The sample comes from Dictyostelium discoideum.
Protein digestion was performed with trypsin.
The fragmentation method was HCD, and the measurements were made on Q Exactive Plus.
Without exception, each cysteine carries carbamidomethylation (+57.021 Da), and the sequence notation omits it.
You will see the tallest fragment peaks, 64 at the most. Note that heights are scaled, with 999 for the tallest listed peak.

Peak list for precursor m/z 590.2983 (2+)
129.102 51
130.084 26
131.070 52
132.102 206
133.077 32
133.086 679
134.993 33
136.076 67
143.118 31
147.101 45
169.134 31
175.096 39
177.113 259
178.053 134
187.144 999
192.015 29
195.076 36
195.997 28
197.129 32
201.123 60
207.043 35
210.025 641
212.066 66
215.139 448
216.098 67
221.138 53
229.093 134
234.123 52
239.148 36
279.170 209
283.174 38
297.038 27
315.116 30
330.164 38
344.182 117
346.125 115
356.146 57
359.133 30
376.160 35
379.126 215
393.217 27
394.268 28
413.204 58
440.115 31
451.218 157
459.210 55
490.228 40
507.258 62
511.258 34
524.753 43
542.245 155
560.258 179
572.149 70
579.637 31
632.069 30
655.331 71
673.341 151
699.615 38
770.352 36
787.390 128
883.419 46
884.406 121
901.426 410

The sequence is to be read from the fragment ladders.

The precursor is at m/z 590.2983, its charge is 2+, and its neutral mass is 1178.582 Da.

y series, C-terminal end first, starting from the mass of water plus a proton (19.018):
y1 132.102: +113.084 = L/I
y2 279.170: +147.068 = F
y3 393.217: +114.047 = N
y4 507.258: +114.041 = N
How far from the last y ion to MH+? 672.33 = a gap that this step does not resolve

b series (read from the N-terminus; start 1.007, a proton):
b2 215.139: +214.132 = a gap (could be L/I + T, in either order)
b3 344.182: +129.043 = E
b5 560.258: +216.076 = a gap (could be D + T, or E + S, in either order)
b6 673.341: +113.083 = L/I
b7 787.390: +114.049 = N
b8 901.426: +114.036 = N
Subtracting water and the last b ion from MH+: 260.15 = a gap (could be F + L/I, in either order)

What the steps support is [214.132]E[216.076]LNNFL; they leave the rest open. L stands for leucine or isoleucine, which have the same mass.

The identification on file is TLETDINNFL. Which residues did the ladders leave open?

214.132 Da is TL, whose residues add up to 214.132.
216.076 Da is TD, whose residues add up to 216.075.
Its calculated mass is 1178.582 Da, and the precursor gives 1178.582.

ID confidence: secure, 99%
Ion assignments: 132.102: y1, 187.144: a2, 197.129: b2-H2O, 215.139: b2, 229.093: internal-NN, 279.170: y2, 330.164: internal-TDI, 344.182: b3, 346.125: internal-ETD, 376.160: internal-NNF, 393.217: y3, 459.210: internal-LETD, 490.228: y4-NH3, 507.258: y4, 542.245: b5-H2O, 560.258: b5, 655.331: b6-H2O, 673.341: b6, 770.352: b7-NH3, 787.390: b7, 883.419: b8-H2O, 884.406: b8-NH3, 901.426: b8